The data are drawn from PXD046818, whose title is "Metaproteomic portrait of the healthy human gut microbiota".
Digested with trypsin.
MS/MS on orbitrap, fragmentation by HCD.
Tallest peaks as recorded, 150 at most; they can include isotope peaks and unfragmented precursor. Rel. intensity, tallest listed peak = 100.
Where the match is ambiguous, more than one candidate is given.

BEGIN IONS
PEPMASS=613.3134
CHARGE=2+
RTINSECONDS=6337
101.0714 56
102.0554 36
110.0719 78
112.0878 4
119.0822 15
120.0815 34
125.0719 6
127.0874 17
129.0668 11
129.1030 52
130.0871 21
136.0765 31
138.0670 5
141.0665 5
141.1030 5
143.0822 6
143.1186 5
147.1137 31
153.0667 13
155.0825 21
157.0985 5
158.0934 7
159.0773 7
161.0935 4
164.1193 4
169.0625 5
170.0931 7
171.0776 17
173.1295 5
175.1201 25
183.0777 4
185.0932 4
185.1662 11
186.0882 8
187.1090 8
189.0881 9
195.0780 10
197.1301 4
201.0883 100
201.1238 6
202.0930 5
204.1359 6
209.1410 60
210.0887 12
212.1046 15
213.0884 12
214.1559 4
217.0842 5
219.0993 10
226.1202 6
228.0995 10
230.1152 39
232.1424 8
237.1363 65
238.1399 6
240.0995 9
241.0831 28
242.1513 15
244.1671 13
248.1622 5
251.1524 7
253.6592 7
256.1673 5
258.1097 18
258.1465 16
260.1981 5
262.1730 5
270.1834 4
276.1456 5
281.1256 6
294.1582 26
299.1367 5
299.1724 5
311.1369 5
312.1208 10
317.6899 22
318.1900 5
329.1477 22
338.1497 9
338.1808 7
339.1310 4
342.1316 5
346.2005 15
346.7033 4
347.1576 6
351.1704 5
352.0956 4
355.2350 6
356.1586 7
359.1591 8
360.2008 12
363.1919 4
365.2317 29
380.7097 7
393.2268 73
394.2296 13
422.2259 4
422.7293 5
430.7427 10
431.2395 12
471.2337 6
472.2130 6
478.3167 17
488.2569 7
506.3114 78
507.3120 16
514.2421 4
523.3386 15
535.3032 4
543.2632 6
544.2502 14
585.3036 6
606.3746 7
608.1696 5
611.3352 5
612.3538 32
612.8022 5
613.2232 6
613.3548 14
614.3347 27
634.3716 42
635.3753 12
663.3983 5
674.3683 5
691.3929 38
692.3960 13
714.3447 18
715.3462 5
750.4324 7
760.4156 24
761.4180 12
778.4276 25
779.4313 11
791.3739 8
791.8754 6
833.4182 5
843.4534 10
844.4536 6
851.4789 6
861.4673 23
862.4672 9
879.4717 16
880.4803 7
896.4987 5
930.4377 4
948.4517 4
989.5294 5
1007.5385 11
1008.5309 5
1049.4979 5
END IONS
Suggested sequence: HVGVLQGSTQEA [99%]
Precursor mass error: +1.9 ppm | Explained intensity: 61% | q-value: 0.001 | Peptide ends: one end was not made by the enzyme | Residues whose order the peaks leave open: H1-V2, E11-A12
Ion assignments: imm Q at 101.0714, imm E at 102.0554, imm H at 110.0719, int VG-CO at 129.1030, int VG at 157.0985, int QG-CO at 158.0934, int ST-CO at 161.0935, int ST-H2O at 171.0776, int QG at 186.0882, int ST at 189.0881, y2-H2O at 201.0883, y2-H2O M+1 at 202.0930, a2 at 209.1410, int TQ-H2O at 212.1046, int LQ-CO at 214.1559, y2 at 219.0993, int TQ at 230.1152, b2 at 237.1363, b2 M+1 at 238.1399, int QE-H2O at 240.0995, int LQ at 242.1513, int VGV at 256.1673, int QE at 258.1097, int GVL at 270.1834, b3-H2O at 276.1456, b3 at 294.1582, int LQG at 299.1724, b6 2+ at 317.6899, b6 2+ M+1 at 318.1900, y3-H2O at 329.1477, b7 2+ at 346.2005, b7 2+ M+1 at 346.7033, y3 at 347.1576, int TQE at 359.1591, a4 at 365.2317, b8-H2O 2+ at 380.7097, b4 at 393.2268, b4 M+1 at 394.2296, b9-H2O 2+ at 431.2395, a5 at 478.3167, b5 at 506.3114, b5 M+1 at 507.3120, a6 at 606.3746, b6 at 634.3716, b6 M+1 at 635.3753, a7 at 663.3983, b7-NH3 at 674.3683, b7 at 691.3929, b7 M+1 at 692.3960, a8 at 750.4324, b8-H2O at 760.4156, b8-H2O M+1 at 761.4180, b8 at 778.4276, b8 M+1 at 779.4313, a9 at 851.4789, b9-H2O at 861.4673, b9-H2O M+1 at 862.4672, b9 at 879.4717, b9 M+1 at 880.4803, b10-H2O at 989.5294, b10 at 1007.5385